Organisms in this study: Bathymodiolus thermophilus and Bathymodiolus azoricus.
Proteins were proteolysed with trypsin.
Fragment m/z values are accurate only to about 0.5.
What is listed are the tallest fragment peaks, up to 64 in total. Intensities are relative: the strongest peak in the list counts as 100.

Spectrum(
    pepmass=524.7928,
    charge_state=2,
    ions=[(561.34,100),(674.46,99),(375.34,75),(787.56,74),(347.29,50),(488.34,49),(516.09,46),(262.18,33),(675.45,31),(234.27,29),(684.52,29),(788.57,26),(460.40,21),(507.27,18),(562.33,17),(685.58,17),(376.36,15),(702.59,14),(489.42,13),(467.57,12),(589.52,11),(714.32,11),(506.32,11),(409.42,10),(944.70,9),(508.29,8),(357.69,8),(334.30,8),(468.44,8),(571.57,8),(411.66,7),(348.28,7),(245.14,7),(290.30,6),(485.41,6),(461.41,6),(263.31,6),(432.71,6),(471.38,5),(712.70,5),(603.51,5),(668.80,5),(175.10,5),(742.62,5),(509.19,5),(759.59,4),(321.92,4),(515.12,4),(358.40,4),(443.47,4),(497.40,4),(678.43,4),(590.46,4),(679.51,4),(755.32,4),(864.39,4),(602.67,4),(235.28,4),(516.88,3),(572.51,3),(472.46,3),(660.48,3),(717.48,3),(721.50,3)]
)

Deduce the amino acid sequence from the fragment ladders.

The neutral mass is 1047.571 Da for the 2+ precursor at m/z 524.7928.

From the C-terminus, the y series, with water plus one proton (19.018) as its origin:
y1 175.10: +156.08 = R
y2 290.30: +115.20 = D
y4 460.40: +170.10 = a gap that fits A + V, or G + L/I (order open)
y5 561.34: +100.94 = T
y6 674.46: +113.12 = L/I
y7 787.56: +113.10 = L/I
Final y -> MH+: 261.02 = a gap that fits F + N, or M(+15.99) + N (order open)

Reading from the N-terminal end, the b series starts at a proton (1.007):
b2 262.18: +261.17 = a gap that fits F + N, or M(+15.99) + N (order open)
b3 375.34: +113.16 = L/I
b4 488.34: +113.00 = L/I
b5 589.52: +101.18 = T
b6 702.59: +113.07 = L/I
b7 759.59: +57.00 = G
From the last b ion to the whole peptide (MH+ - H2O): 270.98 = a gap that fits D + R (order open)

From these steps alone: [261.17 Da]LLTLGDR. L = Leu or Ile.

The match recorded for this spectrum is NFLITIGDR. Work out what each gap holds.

261.17: NF, 261.111 by calculation
The whole peptide comes to 1047.571 Da, against 1047.571 measured.

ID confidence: 0.99
Matched peaks: y1 175.10, a2 234.27, b2-NH3 245.14, b2 262.18, y2 290.30, y3 or a3 347.29, b3-NH3 358.40, b3 375.34, b3 isotope 376.36, y4 460.40, y4 isotope 461.41, b4-NH3 471.38, b4 488.34, b4 isotope 489.42, p-H2O^2 516.09, y5 561.34, y5 isotope 562.33, b5-H2O 571.57, b5 589.52, b5 isotope 590.46, y6 674.46, y6 isotope 675.45, b6-H2O 684.52, b6-H2O isotope 685.58, b6 702.59, b7 759.59, y7 787.56, y7 isotope 788.57